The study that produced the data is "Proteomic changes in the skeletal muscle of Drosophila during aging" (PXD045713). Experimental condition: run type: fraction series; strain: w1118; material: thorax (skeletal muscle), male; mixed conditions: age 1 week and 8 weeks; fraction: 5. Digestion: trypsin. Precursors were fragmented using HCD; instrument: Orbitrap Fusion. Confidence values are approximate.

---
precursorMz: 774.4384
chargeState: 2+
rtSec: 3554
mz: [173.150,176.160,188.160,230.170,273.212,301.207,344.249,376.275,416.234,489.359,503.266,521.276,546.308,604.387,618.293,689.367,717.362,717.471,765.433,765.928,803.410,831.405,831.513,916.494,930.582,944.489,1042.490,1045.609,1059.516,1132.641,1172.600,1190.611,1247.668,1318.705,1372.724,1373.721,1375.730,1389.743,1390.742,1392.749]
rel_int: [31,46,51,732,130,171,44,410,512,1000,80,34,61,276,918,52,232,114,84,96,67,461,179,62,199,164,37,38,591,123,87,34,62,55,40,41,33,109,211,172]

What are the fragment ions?
| m/z | ion |
|---|---|
| 376.275 | y(1) +K[+229.1629] |
| 489.359 | y(2) +L |
| 604.387 | y(3) +D |
| 717.471 | y(4) +I |
| 831.513 | y(5) +N |
| 930.582 | y(6) +V |
| 1045.609 | y(7) +D |
| 1132.641 | y(8) +S |
| 1247.668 | y(9) +D |
| 301.207 | b(1) +[+229.1629]-A |
| 416.234 | b(2) +D |
| 503.266 | b(3) +S |
| 618.293 | b(4) +D |
| 717.362 | b(5) +V |
| 831.405 | b(6) +N |
| 944.489 | b(7) +I |
| 1059.516 | b(8) +D |
| 1172.600 | b(9) +L |
| 1042.490 | b(8)-NH3 |
| 273.212 | a(1) |
| 689.367 | a(5) |
| 803.410 | a(6) |
| 916.494 | a(7) |
| 765.433 | parent-H2O 2+ |
| 765.928 | parent-NH3 2+ |
| 230.170 | tag ion |

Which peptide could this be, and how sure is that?
[+229.1629]-ADSDVNIDLK[+229.1629]
How sure: firm
Could also be: none

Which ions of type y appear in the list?
y1, y2, y3, y4, y5, y6, y7, y8 and y9.